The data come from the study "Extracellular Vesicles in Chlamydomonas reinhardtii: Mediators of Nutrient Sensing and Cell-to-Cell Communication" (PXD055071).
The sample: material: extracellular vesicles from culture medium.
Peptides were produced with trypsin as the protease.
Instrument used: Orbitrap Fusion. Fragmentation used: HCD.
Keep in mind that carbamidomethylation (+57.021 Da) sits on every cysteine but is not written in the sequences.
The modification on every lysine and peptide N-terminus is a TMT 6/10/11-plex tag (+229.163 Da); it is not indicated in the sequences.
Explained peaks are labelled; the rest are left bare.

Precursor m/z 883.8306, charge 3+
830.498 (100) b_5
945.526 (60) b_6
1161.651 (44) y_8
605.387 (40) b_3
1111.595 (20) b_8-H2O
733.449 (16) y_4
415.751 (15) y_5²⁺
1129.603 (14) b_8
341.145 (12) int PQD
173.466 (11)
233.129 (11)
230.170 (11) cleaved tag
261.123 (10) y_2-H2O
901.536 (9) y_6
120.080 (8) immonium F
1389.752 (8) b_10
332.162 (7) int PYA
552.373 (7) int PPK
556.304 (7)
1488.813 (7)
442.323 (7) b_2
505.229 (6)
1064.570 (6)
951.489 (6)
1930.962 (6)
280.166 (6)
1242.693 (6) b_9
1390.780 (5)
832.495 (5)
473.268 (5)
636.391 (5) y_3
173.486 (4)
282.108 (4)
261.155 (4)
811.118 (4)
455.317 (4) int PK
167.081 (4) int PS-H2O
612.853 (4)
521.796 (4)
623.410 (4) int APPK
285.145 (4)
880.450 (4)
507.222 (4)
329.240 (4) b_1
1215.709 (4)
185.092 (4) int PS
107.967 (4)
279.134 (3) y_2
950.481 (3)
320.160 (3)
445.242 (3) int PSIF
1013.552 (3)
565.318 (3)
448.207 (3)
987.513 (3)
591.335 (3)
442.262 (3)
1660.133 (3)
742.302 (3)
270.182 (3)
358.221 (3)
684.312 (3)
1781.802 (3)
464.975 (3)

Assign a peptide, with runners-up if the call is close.
VLYPQDPSIFVPYAPPKPY, near certain

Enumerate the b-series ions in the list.
b1, b2, b3, b5, b6, b8, b9 and b10.

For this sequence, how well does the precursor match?
A theoretical m/z of 883.8293 puts the error at +1.5 ppm.

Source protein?
4Fe-4S ferredoxin-type domain-containing protein (CHLRE_03g204450v5, A0A2K3DZ46), residues 851 to 869.

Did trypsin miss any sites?
There are none.